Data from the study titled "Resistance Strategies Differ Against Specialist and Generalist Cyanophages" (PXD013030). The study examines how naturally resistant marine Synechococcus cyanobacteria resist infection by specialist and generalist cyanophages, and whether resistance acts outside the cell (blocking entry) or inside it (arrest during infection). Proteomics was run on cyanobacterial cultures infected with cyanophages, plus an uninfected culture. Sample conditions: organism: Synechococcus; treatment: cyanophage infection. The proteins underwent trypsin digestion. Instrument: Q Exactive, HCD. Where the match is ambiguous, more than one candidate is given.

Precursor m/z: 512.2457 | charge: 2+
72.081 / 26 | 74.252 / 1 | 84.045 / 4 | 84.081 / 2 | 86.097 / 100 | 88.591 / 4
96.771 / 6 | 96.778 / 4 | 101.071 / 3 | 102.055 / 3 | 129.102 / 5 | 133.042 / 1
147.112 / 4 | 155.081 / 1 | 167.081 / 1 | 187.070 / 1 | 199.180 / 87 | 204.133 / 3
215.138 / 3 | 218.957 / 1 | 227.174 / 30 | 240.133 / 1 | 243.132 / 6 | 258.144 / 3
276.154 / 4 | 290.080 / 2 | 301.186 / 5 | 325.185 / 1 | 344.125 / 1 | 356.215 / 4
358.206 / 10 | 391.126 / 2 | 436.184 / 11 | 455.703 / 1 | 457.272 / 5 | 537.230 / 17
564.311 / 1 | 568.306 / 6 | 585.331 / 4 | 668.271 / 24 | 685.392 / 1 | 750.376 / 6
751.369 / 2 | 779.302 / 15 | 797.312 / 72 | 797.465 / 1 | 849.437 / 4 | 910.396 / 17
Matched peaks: [(84.045, "immonium E-H2O"), (84.081, "immonium K-NH3"), (86.097, "immonium L/I"), (102.055, "immonium E"), (129.102, "y_1-H2O"), (133.042, "immonium C(cam)"), (147.112, "y_1"), (199.180, "a_2"), (215.138, "int. LE-CO"), (227.174, "b_2"), (243.132, "int. LE"), (258.144, "y_2-H2O"), (276.154, "y_2"), (290.080, "int. C(cam)E"), (356.215, "b_3"), (391.126, "int. TC(cam)E"), (436.184, "y_3"), (455.703, "y_7 2+"), (537.230, "y_4"), (668.271, "y_5"), (779.302, "y_6-H2O"), (797.312, "y_6"), (910.396, "y_7")]
Ranked matches:
1) LLEMTC(cam)EK, probability 0.99
Modified residues: carbamidomethylation on C6; Elemental formula: C42H74N10O15S2; Calculated monoisotopic mass: 1022.4777 Da; Matched intensity: 81%; Precursor neutral mass: 1022.477 Da